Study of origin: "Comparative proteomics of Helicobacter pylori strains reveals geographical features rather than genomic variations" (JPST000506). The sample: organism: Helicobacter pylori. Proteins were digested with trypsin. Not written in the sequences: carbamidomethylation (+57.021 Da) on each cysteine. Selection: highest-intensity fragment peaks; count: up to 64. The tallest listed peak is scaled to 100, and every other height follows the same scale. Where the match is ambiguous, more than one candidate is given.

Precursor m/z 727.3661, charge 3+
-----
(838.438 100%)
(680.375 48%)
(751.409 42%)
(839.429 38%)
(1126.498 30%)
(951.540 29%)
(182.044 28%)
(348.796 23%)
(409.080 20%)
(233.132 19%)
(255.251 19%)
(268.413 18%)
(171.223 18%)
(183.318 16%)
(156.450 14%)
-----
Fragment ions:
680.375,y6
751.409,y7
838.438,y8
951.540,y9
233.132,a2
Potential peptides:
1. M[+15.9949]IDCAIIGGGPAGLSAGLYATR 60%
Observed mass: 2179.076 Da